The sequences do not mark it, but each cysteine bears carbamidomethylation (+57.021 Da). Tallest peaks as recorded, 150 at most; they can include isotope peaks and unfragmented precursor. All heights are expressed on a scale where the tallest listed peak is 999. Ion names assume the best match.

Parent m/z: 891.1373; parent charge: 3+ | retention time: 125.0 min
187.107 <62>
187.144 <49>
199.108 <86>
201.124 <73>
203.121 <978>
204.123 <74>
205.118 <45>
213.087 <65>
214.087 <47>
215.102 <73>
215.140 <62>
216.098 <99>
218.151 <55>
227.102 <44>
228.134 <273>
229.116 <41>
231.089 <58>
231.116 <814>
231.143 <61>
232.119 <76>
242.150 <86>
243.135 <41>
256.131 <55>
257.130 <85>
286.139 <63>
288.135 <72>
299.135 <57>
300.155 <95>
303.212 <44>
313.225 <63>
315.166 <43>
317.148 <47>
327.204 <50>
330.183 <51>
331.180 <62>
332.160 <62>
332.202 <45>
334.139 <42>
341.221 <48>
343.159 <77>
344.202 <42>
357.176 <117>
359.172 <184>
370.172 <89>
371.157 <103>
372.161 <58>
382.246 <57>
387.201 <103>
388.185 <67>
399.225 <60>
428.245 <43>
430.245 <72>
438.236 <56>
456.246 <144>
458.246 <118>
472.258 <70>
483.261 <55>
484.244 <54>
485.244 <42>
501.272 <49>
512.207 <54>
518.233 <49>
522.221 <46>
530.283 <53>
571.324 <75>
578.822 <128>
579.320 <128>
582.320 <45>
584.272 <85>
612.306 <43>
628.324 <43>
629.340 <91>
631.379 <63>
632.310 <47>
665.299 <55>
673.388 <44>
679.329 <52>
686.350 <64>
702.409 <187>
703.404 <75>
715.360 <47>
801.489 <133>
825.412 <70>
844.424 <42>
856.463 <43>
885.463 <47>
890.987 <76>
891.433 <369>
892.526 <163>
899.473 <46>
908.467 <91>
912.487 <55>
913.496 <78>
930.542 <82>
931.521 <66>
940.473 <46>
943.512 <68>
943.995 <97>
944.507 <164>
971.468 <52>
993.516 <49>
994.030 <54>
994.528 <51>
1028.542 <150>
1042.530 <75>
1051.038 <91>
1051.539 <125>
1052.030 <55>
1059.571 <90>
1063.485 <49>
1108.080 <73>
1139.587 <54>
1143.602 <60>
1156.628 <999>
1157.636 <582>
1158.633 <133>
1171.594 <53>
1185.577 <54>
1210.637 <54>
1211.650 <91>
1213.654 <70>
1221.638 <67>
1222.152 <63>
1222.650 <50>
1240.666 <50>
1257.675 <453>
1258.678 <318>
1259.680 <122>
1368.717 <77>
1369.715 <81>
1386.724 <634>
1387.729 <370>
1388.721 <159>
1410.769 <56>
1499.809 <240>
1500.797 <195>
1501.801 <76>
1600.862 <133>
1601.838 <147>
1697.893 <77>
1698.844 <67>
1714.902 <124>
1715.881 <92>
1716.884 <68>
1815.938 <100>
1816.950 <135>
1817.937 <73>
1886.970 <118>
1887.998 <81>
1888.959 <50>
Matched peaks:
1156.628 y10
203.121 a2
231.116 b2
1386.724 y12
1157.636 y10 iso1
1257.675 y11
1387.729 y12 iso1
1258.678 y11 iso1
228.134 VGA internal
1499.809 y13
702.409 y6
359.172 MVGA internal
1388.721 y12 iso2
1816.950 y16 iso1
801.489 y7
1158.633 y10 iso2
1600.862 y14
579.320 y10++ iso1
578.822 y10++
1051.539 y19++ iso1
1714.902 y15
1259.680 y11 iso2
1886.970 y17
458.246 b5
357.176 GAID internal
387.201 b4
1815.938 y16
216.098 TN internal
943.995 y17++
300.155 AID internal
908.467 y16++
1051.038 y19++
629.340 y11++
1059.571 y9
199.108 TP internal
242.150 GAI internal
930.542 y8
1369.715 y12-NH3
913.496 y8-NH3
1368.717 y12-H2O
1697.893 y15-NH3
232.119 b2 iso1
571.324 b6
1042.530 y19-NH3++
204.123 a2 iso1
215.102 DV internal
201.124 ID-CO internal
430.245 a5
288.135 MVG internal
686.350 b7
631.379 y5
286.139 DVA internal
187.107 DV-CO internal
215.140 TI internal
399.225 AIDV internal
1139.587 y10-NH3
530.283 y9++
1171.594 y22++
330.183 b3
1240.666 y11-NH3
993.516 y18++
187.144 TI-CO internal
885.463 precursor-NH3+++
899.473 y16-H2O++
303.212 y2
227.102 PE internal
856.463 b9
229.116 ID internal
243.135 IE internal
Peptide call: VMVGAIDVATNTIETPEEVANTLRK - confident
Modifications: none
Calculated monoisotopic mass: 2670.3898 Da
Precursor error: +0.1 ppm
Matched intensity: 65%
Cleavages seen: 20 of 24
Organism: Cupriavidus metallidurans
Precursor neutral mass: 2670.390 Da
Residues the ladder does not order: V1-M2, N21-L23, R24-K25

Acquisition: The sample material stems from Cupriavidus metallidurans CH34. Conditions of this sample: medium: Tris-buffered mineral salt medium with sodium gluconate. Proteins were subjected to digestion with trypsin. The instrument was Orbitrap Exploris 480, and the fragmentation method was HCD.